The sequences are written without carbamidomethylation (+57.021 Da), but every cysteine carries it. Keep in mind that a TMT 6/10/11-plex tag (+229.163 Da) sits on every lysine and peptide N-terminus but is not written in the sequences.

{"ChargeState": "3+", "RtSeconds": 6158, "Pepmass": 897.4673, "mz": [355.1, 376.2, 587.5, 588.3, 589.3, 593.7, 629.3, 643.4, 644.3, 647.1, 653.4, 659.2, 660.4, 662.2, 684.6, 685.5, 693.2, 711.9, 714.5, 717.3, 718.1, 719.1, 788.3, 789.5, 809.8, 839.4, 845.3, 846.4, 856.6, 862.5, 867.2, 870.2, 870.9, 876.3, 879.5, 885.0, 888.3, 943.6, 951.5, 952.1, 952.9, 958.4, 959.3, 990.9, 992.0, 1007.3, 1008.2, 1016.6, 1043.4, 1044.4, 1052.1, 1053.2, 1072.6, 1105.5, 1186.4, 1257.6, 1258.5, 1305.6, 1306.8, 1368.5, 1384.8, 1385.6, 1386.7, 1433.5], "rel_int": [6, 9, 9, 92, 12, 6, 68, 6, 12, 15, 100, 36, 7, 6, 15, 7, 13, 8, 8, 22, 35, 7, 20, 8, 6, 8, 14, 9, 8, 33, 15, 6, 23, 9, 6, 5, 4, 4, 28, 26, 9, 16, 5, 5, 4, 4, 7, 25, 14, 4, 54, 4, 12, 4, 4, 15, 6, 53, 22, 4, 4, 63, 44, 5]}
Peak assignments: {"y1": 376.2, "y3": 588.3, "y3 13C": 589.3, "b9++": 593.7, "b10++": 629.3, "b4": 643.4, "y9++": 653.4, "y4": 659.2, "y4 13C": 660.4, "b11++": 693.2, "y10++": 717.3, "y5": 788.3, "y12++": 809.8, "b6": 845.3, "b6 13C": 846.4, "y13++": 867.2, "b14++": 870.9, "y6": 951.5, "b15++": 952.1, "b7": 958.4, "b7 13C": 959.3, "b16-H2O++": 1007.3, "b16++": 1016.6, "b17++": 1052.1, "b8": 1072.6, "b9": 1186.4, "b10": 1257.6, "b10 13C": 1258.5, "y9": 1305.6, "b11": 1385.6, "b11 13C": 1386.7, "y10": 1433.5}
Candidates:
1. TLAQAMLNNAQPEQYEAPDK, 99%
Cleavages seen: 12 of 19 | Organism: Mus musculus

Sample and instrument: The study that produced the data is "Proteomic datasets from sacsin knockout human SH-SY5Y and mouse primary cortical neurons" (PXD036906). Sample species: Mus musculus. The peptides result from digestion with trypsin. Fragmentation method: CID. Fragment masses are of low resolution, good to about 0.5 m/z.